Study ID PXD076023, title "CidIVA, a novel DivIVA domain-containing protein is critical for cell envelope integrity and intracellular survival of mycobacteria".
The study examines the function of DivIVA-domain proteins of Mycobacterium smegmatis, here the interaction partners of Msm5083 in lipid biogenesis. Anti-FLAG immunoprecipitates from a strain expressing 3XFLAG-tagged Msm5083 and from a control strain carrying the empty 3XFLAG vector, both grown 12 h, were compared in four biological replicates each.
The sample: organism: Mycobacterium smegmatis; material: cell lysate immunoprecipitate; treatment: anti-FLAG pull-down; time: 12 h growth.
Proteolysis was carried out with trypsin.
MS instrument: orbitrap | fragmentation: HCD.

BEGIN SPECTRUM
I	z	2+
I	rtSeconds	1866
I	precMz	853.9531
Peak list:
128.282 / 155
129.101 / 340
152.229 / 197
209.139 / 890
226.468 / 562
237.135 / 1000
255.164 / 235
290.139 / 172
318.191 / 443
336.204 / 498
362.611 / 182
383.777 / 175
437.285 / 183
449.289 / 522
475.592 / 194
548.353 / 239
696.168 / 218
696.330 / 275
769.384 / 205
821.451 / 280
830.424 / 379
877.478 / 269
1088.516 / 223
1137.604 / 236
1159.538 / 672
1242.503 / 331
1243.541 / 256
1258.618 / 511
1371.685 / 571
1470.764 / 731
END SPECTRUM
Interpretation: HVVIVAEEPSAAEDLK (0.90)
Molecular formula: C75H123N19O26
Precursor mass error: +1.7 ppm
Matched intensity: 65%
Bonds covered: 6 of 15
Order not shown by the fragments: H1-V2, P9-K16
Annotated peaks: 237.135: b2+ | 209.139: a2+ | 1470.764: y14+ | 1159.538: y11+ | 1371.685: y13+ | 449.289: b4+ | 1258.618: y12+ | 336.204: b3+ | 318.191: b3-H2O+ | 830.424: y8+ | 129.101: y1-H2O+ | 877.478: b8+ | 548.353: b5+ | 1088.516: y10+